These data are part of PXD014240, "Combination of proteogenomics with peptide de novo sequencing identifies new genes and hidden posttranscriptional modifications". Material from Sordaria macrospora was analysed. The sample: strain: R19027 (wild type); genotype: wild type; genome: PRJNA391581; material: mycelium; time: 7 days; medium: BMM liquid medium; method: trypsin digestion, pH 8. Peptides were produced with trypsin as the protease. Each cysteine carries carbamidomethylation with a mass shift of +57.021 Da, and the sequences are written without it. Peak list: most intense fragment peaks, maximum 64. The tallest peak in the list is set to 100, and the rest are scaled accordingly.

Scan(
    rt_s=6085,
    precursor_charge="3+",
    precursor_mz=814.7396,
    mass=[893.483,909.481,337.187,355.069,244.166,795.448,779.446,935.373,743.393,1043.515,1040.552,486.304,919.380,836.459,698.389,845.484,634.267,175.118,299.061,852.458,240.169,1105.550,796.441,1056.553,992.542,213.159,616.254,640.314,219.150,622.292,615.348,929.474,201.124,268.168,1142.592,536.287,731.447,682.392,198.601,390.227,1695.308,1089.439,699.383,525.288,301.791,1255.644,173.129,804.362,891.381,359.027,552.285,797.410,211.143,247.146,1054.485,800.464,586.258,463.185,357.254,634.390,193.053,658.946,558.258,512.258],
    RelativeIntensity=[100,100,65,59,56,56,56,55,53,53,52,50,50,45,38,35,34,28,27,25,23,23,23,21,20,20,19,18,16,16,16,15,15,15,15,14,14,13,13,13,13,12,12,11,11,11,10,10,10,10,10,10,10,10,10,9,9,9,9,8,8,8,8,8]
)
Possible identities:
1. MSGGMGLPGM(+15.99)PGISLFGGPPPMLPK - probable, 90%
Explained intensity: 31%
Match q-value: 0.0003
Neutral mass: 2441.197 Da
Residues whose order the peaks leave open: M1-L7, P8-M10, P11-G12, I13-L15, P20-M22, P24-K25
Ion assignments: y2 244.166 | y3 357.254 | y6 682.392 | y7 779.446 | y7(2+) 390.227 | y8 836.459 | y9 893.483 | y10 1040.552 | b7 634.267 | b10 935.373 | b12 1089.439 | b7-18 616.254 | int PPPML 536.287 | int PGISLF 615.348